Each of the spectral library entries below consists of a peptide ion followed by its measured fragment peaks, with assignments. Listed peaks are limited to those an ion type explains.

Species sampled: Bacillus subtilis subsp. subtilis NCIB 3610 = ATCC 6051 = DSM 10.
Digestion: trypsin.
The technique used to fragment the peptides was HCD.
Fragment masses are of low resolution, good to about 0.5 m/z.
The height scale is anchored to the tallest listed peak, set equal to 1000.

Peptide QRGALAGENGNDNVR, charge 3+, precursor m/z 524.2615
274.18 249 "y2";
388.26 607 "y3";
394.99 245 "y7++ or b4-H2O";
413.23 616 "b4";
477.92 276 "b10++";
503.14 572 "y4";
504.27 193 "y4 isotope";
509.23 192 "b5-NH3";
580.03 211 "y11++";
597.24 952 "b6";
617.22 443 "y5";
654.20 990 "b7";
655.24 414 "b7 isotope";
674.18 1000 "y6";
675.14 444 "y6 isotope";
783.31 590 "b8";
784.22 349 "b8 isotope";
788.30 748 "y7";
789.28 374 "y7 isotope";
957.28 215 "y9-NH3"
Conf.: 99%